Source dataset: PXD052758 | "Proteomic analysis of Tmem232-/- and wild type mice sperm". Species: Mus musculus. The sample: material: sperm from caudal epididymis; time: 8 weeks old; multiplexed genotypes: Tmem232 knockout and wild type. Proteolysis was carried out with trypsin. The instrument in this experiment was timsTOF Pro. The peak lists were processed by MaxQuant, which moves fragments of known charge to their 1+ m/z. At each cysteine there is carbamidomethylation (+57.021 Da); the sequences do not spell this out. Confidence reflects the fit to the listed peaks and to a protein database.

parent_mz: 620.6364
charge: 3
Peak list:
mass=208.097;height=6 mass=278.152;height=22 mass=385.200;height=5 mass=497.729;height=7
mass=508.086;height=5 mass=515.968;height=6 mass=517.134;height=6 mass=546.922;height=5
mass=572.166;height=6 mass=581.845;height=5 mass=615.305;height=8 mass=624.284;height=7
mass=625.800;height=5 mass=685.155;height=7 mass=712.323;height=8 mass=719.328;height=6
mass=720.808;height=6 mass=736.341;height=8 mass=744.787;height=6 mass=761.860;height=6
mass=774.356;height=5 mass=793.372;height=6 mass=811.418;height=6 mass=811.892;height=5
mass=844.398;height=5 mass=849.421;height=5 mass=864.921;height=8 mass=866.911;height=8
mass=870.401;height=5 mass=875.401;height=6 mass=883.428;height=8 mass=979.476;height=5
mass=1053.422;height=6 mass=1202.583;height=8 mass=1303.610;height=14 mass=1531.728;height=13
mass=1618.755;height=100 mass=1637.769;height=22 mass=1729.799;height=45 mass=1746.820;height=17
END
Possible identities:
  IQSDLTSHEISLEEMK (0.90)
Mods: none
Chemical formula: C78H130N20O30S
Theoretical neutral mass: 1858.8982 Da
Precursor mass error: -5.8 ppm
Share of listed intensity explained: 56%
Cleavages seen: 7 of 15
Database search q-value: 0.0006
Protein match: Dystrophin (Dmd, P11531)
Taxon: Mus musculus
Measured neutral mass: 1858.887 Da
Residues the ladder does not order: D4-L5, S7-I10, S11-E14, M15-K16
Peak labels: 278.152 is y2; 497.729 is b9-NH3++; 719.328 is y6-NH3; 736.341 is y6; 864.921 is y15-H2O++; 1202.583 is y10; 1303.610 is y11; 1531.728 is y13; 1618.755 is y14; 1729.799 is y15-NH3; 1746.820 is y15